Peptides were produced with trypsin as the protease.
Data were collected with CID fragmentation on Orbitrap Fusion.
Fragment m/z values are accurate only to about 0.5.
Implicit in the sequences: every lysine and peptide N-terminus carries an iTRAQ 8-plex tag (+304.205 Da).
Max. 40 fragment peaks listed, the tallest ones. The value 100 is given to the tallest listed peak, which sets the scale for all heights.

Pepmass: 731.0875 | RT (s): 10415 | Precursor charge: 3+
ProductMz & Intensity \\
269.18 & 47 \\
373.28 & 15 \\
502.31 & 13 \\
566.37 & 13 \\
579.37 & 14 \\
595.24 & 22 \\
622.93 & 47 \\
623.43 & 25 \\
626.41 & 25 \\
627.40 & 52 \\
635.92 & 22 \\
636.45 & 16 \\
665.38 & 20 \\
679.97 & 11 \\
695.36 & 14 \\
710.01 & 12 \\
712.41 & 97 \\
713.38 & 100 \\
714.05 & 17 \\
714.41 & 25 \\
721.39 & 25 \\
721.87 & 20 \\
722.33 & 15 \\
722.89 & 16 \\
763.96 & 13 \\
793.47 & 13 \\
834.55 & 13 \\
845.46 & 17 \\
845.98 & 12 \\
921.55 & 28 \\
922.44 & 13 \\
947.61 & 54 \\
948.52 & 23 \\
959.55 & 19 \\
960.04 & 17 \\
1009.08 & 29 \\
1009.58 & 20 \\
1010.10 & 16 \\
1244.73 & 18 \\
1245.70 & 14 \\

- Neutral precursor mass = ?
  2190.241 Da, from (m/z − 1.00728) × 3.

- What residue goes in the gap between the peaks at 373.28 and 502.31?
  Here the gap is 129.03, a match for glutamate (E) with its residue mass of 129.04.

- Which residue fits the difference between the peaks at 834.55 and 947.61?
  They sit 113.06 apart, and that matches leucine or isoleucine (L/I) (residue mass 113.08).

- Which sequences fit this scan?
  WTELLPLIQQYEVVR
Conf.: 99%
Other candidates: none

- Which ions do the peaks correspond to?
  373.28 = y3; 502.31 = y4; 579.37 = b7²⁺; 622.93 = y10²⁺; 635.92 = b8²⁺; 665.38 = y5; 721.39 = b3; 763.96 = b10²⁺; 793.47 = y6; 834.55 = b4; 845.46 = b11²⁺; 921.55 = y7; 922.44 = y7 13C; 947.61 = b5; 948.52 = b5 13C; 959.55 = b13²⁺; 1009.08 = b14²⁺; 1244.73 = y10; 1245.70 = y10 13C

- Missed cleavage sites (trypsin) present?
  None.

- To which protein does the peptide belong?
  Ribonuclease inhibitor (Rnh1, Q91VI7), residues 15 to 29.

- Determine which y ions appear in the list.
  y3, y4, y5, y6, y7 and y10.